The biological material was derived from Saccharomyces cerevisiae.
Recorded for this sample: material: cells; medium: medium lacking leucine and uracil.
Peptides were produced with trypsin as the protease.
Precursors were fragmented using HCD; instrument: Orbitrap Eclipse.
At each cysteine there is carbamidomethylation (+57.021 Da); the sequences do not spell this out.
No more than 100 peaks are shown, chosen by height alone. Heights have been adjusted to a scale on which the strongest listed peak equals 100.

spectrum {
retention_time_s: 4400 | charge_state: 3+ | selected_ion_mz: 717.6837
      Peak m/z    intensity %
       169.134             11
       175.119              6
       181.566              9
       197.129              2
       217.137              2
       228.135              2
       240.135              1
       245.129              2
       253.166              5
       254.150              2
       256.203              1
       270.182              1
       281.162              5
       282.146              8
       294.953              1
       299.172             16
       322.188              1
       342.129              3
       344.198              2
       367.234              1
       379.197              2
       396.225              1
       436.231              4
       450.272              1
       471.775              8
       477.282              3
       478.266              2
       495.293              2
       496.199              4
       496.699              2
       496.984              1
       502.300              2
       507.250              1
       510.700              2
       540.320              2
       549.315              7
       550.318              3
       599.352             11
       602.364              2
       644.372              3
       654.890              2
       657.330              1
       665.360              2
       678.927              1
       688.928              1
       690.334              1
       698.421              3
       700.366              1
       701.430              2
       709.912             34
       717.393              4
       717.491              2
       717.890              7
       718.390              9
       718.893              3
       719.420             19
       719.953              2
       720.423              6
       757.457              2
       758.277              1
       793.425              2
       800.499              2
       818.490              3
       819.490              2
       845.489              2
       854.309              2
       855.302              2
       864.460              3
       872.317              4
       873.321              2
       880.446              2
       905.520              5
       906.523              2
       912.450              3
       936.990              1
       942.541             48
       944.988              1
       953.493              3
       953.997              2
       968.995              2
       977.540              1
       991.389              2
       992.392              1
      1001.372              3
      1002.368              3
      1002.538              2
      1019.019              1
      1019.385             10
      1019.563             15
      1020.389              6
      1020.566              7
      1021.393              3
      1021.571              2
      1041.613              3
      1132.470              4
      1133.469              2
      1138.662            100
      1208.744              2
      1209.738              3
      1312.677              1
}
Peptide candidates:
#1 EDFNHDNFINSVK[Acetyl]LNFR	0.99
Formula: C96H139N27O30; Mass error: +5.2 ppm; Share of listed intensity explained: 25%; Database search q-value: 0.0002; Protein: Exocyst complex component SEC10 (SEC10, Q06245); Protein positions: 855-871; Species: Saccharomyces cerevisiae; Measured neutral mass: 2150.029 Da; Stretches of unproven order: E1-F3, N4-D6
Annotated peaks: 175.119 is y1, 322.188 is y2, 436.231 is y3, 549.315 is y4, 719.420 is y5, 818.490 is y6, 905.520 is y7, 1019.563 is y8, 880.446 is y14^2+, 758.277 is b6, 872.317 is b7, 1019.385 is b8, 1132.470 is b9, 1002.538 is y8-17, 854.309 is b7-18, 1001.372 is b8-18, 991.389 is a8, 550.318 is y4 isotope, 720.423 is y5 isotope, 819.490 is y6 isotope, 873.321 is b7 isotope, 906.523 is y7 isotope, 992.392 is a8 isotope, 1002.368 is b8-18 isotope, 1020.389 is b8 isotope, 1020.566 is y8 isotope, 1021.393 is b8 2nd isotope, 1021.571 is y8 2nd isotope, 1133.469 is b9 isotope